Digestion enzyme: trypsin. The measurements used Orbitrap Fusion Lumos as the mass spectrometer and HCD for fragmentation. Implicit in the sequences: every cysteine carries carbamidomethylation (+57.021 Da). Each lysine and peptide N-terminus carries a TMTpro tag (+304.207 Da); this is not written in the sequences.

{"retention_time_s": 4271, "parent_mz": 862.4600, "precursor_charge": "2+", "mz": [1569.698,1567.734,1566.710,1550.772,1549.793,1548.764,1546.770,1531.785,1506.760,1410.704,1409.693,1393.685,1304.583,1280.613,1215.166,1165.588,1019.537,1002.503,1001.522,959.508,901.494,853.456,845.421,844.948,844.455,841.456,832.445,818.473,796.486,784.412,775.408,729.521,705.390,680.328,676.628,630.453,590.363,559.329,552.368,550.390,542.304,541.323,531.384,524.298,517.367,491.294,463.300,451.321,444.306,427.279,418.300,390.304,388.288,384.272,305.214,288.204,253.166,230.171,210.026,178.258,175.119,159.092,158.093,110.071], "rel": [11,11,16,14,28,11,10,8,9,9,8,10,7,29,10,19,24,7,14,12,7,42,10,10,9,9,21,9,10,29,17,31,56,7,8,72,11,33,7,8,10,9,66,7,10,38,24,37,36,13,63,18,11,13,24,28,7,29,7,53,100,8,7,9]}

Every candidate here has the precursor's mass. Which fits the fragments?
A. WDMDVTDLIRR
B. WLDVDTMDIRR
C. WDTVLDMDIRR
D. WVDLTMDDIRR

D, i.e. WVDLTMDDIRR. Matched fragment ions of the b and y series: 7 for A, 10 for B, 9 for C and 13 for D.

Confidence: very strong
Peak identities: y_1 175.12; y_3 444.31; y_4 559.33; y_8 1019.54; b_1 491.29; b_2 590.36; b_3 705.39; b_4 818.47; b_7 1165.59; b_8 1280.61; b_9 1393.69; b_10 1549.79; b_10^2 775.41; y_1-NH3 158.09; y_3-NH3 427.28; y_4-H2O 541.32; y_4-NH3 542.30; y_8-H2O 1001.52; y_8-NH3 1002.50; b_5-H2O 901.49; b_10-H2O 1531.79; a_1 463.30; parent-H2O^2 853.46; Imm-W 159.09; intact tag 305.21